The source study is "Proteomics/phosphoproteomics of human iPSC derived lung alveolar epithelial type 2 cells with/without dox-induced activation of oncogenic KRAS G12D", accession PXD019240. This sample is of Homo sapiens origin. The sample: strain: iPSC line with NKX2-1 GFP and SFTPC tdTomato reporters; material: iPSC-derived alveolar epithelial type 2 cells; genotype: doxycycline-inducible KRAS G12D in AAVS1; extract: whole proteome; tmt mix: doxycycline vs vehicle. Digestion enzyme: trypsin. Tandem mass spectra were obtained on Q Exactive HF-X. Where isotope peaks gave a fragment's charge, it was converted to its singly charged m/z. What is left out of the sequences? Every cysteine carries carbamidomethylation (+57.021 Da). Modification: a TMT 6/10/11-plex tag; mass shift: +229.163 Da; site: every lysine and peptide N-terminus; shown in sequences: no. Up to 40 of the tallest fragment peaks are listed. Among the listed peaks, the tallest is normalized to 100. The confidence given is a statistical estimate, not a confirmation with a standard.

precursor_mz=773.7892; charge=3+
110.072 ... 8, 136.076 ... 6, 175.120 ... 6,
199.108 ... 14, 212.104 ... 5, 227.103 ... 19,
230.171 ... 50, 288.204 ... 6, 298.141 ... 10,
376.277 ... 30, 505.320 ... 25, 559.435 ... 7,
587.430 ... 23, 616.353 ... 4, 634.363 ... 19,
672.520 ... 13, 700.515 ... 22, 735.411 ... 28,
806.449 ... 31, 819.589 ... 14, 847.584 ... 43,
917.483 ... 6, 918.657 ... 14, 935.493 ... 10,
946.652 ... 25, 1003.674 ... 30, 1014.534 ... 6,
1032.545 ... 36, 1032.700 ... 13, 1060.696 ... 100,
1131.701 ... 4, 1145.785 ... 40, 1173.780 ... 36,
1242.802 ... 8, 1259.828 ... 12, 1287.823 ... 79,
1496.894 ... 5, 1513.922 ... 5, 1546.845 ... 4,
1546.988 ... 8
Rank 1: KIFVGGLNPEATEEK
Chance of being right: 0.99
Modifications: only the fixed ones
Chemical formula: C97[13C]12H178N21[15N]3O30
Calculated monoisotopic mass: 2318.3454 Da
Intensity explained: 94%
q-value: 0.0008
Measured neutral mass: 2318.346 Da
Labelled peaks:
- y1, 376.277
- y2, 505.320
- y3, 634.363
- y4, 735.411
- y5, 806.449
- y6, 935.493
- y7, 1032.545
- b1, 587.430
- b2, 700.515
- b3, 847.584
- b4, 946.652
- b5, 1003.674
- b6, 1060.696
- b7, 1173.780
- b8, 1287.823
- b10, 1513.922
- y3-H2O, 616.353
- y6-H2O, 917.483
- y7-H2O, 1014.534
- b10-NH3, 1496.894
- a1, 559.435
- a2, 672.520
- a3, 819.589
- a4, 918.657
- a6, 1032.700
- a7, 1145.785
- a8, 1259.828
- int PE-CO, 199.108
- int NP, 212.104
- int PE, 227.103
- int PEA, 298.141
- intact tag, 230.171